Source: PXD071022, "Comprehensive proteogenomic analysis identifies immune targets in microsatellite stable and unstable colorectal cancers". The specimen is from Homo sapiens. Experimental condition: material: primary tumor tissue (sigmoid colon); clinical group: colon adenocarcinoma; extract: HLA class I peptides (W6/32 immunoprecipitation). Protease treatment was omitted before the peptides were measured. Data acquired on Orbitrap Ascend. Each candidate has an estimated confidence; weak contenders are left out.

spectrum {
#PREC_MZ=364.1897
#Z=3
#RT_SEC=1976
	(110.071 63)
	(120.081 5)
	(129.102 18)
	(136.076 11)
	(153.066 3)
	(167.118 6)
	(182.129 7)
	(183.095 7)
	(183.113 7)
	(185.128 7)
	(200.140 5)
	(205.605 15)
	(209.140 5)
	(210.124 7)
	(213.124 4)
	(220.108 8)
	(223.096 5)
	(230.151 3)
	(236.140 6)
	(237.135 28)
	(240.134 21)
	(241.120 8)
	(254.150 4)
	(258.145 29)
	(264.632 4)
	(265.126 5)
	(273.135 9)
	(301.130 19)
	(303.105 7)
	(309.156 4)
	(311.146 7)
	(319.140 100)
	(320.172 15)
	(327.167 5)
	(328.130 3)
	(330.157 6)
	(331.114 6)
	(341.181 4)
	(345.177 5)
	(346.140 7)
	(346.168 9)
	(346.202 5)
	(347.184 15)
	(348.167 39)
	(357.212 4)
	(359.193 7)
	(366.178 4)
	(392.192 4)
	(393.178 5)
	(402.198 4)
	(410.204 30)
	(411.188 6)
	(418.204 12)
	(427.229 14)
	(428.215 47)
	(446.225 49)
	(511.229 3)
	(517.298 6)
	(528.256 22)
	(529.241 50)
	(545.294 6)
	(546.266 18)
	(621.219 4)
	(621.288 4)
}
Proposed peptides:
#1 KESTVQVHY	secure
Mods: none; Calculated monoisotopic mass: 1089.5455 Da; Matched intensity: 60%; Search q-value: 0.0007; From protein: T-cell surface glycoprotein CD3 delta chain (CD3D, P04234); Precursor neutral mass: 1089.547 Da; Stretches of unproven order: K1-E2, H8-Y9
Fragment ions: 110.071 -> H immonium, 136.076 -> Y immonium, 209.140 -> internal-VH-CO, 230.151 -> a2, 237.135 -> internal-VH, 240.134 -> b2-H2O, 241.120 -> b2-NH3, 258.145 -> b2, 265.126 -> y4-NH3++, 301.130 -> y2-H2O, 319.140 -> y2, 327.167 -> b3-H2O, 345.177 -> b3, 418.204 -> y3, 428.215 -> b4-H2O, 446.225 -> b4, 517.298 -> a5, 528.256 -> y4-H2O, 529.241 -> y4-NH3, 545.294 -> b5, 546.266 -> y4